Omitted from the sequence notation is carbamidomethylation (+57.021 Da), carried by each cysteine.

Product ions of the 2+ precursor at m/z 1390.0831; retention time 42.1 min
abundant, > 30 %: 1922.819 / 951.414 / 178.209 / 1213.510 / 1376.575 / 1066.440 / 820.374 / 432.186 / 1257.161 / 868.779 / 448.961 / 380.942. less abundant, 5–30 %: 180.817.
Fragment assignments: 432.186 = b4-H2O; 820.374 = y7; 951.414 = y8; 1066.440 = y9; 1213.510 = y10; 1376.575 = y11; 1922.819 = y16
Assignment: GYQTIM[Oxidation]M[Oxidation]PGQYTYFDMAQSETER
Match confidence: strong, 90%
Mods: oxidation on M6 and oxidation on M7 | Calculated monoisotopic mass: 2778.1612 Da | Share of listed intensity explained: 67% | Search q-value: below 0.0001 | Protein match: beta-N-acetylhexosaminidase (Fjoh_4808, A5FAG5) | Neutral mass: 2778.152 Da

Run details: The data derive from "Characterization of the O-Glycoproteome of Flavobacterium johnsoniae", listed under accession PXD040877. This one is from Flavobacterium johnsoniae UW101. Recorded for this sample: strain: UW101; extract: SDS-PAGE gel bands, trypsin digest. Protease used: trypsin. Tandem mass spectra were obtained on Orbitrap Fusion Lumos.